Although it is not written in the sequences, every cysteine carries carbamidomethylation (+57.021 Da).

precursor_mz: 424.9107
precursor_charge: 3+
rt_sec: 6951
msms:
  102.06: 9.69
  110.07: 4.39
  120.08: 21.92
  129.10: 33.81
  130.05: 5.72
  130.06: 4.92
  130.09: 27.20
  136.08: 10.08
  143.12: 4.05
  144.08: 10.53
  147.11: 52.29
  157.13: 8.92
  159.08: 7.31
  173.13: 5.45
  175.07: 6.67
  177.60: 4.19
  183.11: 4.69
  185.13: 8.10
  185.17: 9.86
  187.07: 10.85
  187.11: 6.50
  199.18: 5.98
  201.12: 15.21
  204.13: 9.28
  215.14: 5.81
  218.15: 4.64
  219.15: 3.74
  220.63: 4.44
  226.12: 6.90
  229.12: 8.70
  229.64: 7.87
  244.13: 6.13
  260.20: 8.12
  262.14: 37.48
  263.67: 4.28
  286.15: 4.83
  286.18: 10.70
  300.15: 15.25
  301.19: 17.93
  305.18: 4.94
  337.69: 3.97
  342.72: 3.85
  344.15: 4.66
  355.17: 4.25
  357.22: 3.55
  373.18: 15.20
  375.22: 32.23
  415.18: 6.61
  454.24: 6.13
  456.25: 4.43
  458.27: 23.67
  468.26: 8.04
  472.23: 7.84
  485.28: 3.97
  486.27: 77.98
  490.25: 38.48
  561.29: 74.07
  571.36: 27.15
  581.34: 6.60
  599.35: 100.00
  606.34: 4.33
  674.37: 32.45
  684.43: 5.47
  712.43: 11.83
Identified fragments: 147.11 (y1 +K); 262.14 (y2 +D); 375.22 (y3 +L); 490.25 (y4 +D); 561.29 (y5 +A); 674.37 (y6 +L); 337.69 (y6(2+)); 286.15 (b2 +ER); 373.18 (b3 +S); 486.27 (b4 +L); 599.35 (b5 +L); 712.43 (b6 +L); 129.10 (y1-18); 130.09 (y1-17); 244.13 (y2-18); 485.28 (y9-18(2+)); 355.17 (b3-18); 468.26 (b4-18); 581.34 (b5-18); 102.06 (a1); 458.27 (a4); 571.36 (a5); 157.13 (internal LA-28); 159.08 (internal AD-28); 173.13 (internal SL-28); 183.11 (internal SL-18); 185.13 (internal LA); 187.07 (internal AD); 201.12 (internal SL); 229.12 (internal DL); 300.15 (internal LAD); 344.15 (internal DLD)
Assignment: ERSLLLADLDK (confidence 99%)
Modified residues: none; Molecular formula: C55H97N15O19; Theoretical neutral mass: 1271.7085 Da; Precursor mass error: +1.4 ppm; Intensity explained: 76%; Bond coverage: 9 of 10; Source protein: Adenomatous polyposis coli protein (APC, P25054); Residues: 140-150; Neutral mass: 1271.710 Da; Order taken from the database: E1-R2

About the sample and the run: Sample organism: Homo sapiens. Conditions of this sample: material: colorectal tissue, microdissected cells (FFPE); clinical group: adenoma. The digestion used trypsin. Fragmentation = HCD.